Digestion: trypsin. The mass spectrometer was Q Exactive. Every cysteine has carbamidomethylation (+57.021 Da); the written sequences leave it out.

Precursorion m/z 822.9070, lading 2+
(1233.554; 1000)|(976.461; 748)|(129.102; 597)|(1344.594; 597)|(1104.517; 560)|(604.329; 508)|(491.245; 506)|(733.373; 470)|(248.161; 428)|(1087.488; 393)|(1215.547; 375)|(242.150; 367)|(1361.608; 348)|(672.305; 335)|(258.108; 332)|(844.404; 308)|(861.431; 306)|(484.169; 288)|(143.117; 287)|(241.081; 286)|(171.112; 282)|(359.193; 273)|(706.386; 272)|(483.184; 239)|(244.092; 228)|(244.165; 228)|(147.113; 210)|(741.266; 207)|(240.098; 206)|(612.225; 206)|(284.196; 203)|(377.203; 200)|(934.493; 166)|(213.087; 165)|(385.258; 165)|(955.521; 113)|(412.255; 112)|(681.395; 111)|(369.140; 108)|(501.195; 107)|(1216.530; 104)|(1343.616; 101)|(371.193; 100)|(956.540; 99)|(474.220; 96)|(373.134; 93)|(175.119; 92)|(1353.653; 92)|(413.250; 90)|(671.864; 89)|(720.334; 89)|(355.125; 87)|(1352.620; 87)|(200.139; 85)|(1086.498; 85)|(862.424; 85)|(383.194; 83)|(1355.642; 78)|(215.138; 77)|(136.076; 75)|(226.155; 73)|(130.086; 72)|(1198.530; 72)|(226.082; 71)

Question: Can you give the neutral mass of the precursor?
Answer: 1643.799 Da, found by subtracting 1.00728 from the m/z and multiplying the difference by 2.

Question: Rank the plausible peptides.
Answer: GLIQEQDQELNETK (0.99)

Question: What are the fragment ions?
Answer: {"y1-H2O": 129.102, "y1-NH3": 130.086, "a2": 143.117, "y1": 147.113, "b2": 171.112, "int(QE-H2O)": 240.098, "int(IQ)": 242.150, "int(QD)": 244.092, "y2": 248.161, "int(QE)": 258.108, "b3": 284.196, "int(EQD-H2O)": 355.125, "y3-H2O": 359.193, "int(IQE)": 371.193, "int(EQD)": 373.134, "y3": 377.203, "b4": 412.255, "y4-NH3": 474.220, "y4": 491.245, "int(QEQD)": 501.195, "y5": 604.329, "y11-H2O²⁺": 672.305, "y6": 733.373, "y7-NH3": 844.404, "y7": 861.431, "y8": 976.461, "y9-H2O": 1086.498, "y9-NH3": 1087.488, "y9": 1104.517, "y10-H2O": 1215.547, "y10-NH3": 1216.530, "y10": 1233.554, "y11-H2O": 1343.616, "y11-NH3": 1344.594, "y11": 1361.608}